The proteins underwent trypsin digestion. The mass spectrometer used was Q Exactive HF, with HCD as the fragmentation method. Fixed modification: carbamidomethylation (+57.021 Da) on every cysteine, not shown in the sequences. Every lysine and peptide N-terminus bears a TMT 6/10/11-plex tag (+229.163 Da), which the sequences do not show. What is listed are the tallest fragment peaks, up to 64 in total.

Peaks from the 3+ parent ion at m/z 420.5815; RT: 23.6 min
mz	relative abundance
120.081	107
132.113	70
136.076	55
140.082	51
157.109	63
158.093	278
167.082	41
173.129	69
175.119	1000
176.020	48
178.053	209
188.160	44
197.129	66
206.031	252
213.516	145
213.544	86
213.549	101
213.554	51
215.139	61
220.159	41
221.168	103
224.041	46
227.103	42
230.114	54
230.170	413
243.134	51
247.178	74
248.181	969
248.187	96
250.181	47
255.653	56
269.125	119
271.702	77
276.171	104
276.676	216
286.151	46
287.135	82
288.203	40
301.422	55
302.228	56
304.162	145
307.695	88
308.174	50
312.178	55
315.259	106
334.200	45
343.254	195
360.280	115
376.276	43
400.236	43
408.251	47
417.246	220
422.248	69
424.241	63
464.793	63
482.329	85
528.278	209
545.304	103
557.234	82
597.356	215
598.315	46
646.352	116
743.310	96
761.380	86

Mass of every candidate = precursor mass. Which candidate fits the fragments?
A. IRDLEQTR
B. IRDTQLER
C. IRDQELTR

IRDTQLER, listed as B. Matched fragment ions of the b and y series: 7 for A, 10 for B and 7 for C.

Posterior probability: 0.99
Interpreted peaks: 157.109 y1-H2O, 158.093 y1-NH3, 175.119 y1, 230.170 intact tag, 250.181 b2 2+, 286.151 y2-H2O, 287.135 y2-NH3, 304.162 y2, 307.695 b3 2+, 315.259 a1, 343.254 b1, 417.246 y3, 422.248 b5 2+, 482.329 b2-NH3, 528.278 y4-NH3, 545.304 y4, 597.356 b3-NH3, 646.352 y5, 761.380 y6